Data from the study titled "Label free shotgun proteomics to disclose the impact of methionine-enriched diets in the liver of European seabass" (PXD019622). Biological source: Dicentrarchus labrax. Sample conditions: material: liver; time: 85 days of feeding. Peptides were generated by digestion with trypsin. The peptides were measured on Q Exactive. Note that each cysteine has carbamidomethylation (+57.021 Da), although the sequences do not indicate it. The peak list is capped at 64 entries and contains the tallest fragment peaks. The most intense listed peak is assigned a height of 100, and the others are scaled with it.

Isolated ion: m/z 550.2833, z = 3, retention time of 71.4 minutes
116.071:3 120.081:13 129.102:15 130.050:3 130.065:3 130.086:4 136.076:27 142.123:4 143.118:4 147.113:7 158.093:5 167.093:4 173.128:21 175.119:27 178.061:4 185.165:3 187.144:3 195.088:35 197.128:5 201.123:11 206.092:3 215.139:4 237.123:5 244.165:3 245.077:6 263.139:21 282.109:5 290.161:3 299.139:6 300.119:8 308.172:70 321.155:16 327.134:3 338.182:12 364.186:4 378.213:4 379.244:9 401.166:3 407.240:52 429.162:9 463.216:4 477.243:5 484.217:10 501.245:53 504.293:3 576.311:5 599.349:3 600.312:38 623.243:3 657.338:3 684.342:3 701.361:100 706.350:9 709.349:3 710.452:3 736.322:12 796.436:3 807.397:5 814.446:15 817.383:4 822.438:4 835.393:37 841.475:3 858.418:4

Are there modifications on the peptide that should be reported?
No reportable modification.

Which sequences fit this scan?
{"GHLVPSDEITVYYR": "very strong"}

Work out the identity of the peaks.
* 175.119 = y1
* 338.182 = y2
* 501.245 = y3
* 600.312 = y4
* 701.361 = y5
* 814.446 = y6
* 195.088 = b2
* 308.172 = b3
* 407.240 = b4
* 504.293 = b5
* 706.350 = b7
* 835.393 = b8
* 158.093 = y1-NH3
* 321.155 = y2-NH3
* 484.217 = y3-NH3
* 796.436 = y6-H2O
* 290.161 = b3-H2O
* 817.383 = b8-H2O
* 167.093 = a2
* 379.244 = a4
* 807.397 = a8
* 173.128 = int(TV-CO)
* 187.144 = int(IT-CO)
* 197.128 = int(VP)
* 201.123 = int(TV)
* 215.139 = int(IT)
* 245.077 = int(DE)
* 263.139 = int(VY)
* 282.109 = int(PSD-H2O)
* 299.139 = int(YY-CO)
* 300.119 = int(PSD)
* 327.134 = int(YY)
* 364.186 = int(TVY)
* 429.162 = int(PSDE)
* 136.076 = immonium Y

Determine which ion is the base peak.
The peak at m/z 701.361 is y5: the last 5 residues (TVYYR), charge 1+.

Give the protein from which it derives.
Isoleucine--tRNA ligase, cytoplasmic (iars1, A0A8C4EMX1), residues 1002 to 1015 (not unique: other genes encoding it, 1).

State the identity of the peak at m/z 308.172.
Ion: b3. m/z: 308.172. Corresponds to the first 3 residues (GHL), charge 1+.